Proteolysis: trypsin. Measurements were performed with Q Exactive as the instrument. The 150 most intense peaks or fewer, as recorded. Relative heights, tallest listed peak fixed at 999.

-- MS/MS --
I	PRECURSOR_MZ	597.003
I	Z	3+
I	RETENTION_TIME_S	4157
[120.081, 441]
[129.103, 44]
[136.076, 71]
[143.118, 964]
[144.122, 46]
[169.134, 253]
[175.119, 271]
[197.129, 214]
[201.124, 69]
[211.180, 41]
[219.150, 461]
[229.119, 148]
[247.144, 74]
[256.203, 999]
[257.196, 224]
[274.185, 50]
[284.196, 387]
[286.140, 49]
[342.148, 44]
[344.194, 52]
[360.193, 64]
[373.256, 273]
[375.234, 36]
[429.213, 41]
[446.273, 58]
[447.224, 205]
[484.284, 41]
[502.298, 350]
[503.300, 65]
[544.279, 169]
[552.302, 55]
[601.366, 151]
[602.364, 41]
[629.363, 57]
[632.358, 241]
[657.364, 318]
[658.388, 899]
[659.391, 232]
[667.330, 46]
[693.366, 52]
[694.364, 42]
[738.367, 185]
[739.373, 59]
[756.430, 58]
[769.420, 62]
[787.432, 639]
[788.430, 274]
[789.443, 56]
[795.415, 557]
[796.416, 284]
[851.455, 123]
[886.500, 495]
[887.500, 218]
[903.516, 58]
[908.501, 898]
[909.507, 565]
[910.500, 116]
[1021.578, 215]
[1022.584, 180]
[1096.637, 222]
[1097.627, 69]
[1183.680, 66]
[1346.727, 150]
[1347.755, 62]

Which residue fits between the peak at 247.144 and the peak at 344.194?
Difference 97.050, in line with proline (P) (residue mass 97.053).

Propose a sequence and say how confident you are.
VFPVYSPIVEGVEVVR
Match probability: 0.99

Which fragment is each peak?
175.119 -> y1, 274.185 -> y2, 373.256 -> y3, 502.298 -> y4, 601.366 -> y5, 658.388 -> y6, 787.432 -> y7, 886.500 -> y8, 1096.637 -> y10, 1346.727 -> y12, 247.144 -> b2, 344.194 -> b3, 693.366 -> b6, 484.284 -> y4-H2O, 769.420 -> y7-H2O, 219.150 -> a2, 169.134 -> internal-PV-CO, 197.129 -> internal-PV, 201.124 -> internal-VE-CO, 229.119 -> internal-VE, 286.140 -> internal-VEG, 360.193 -> internal-PVY, 447.224 -> internal-PVYS, 544.279 -> internal-PVYSP, 657.364 -> internal-PVYSPI, 120.081 -> immonium F, 136.076 -> immonium Y, 503.300 -> y4 isotope, 602.364 -> y5 isotope, 659.391 -> y6 isotope, 694.364 -> b6 isotope, 788.430 -> y7 isotope, 887.500 -> y8 isotope

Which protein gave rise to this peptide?
Large ribosomal subunit protein bL19 (rplS, Q57AY9), residues 78 to 93.

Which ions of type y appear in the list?
y1, y2, y3, y4, y5, y6, y7, y8, y10 and y12.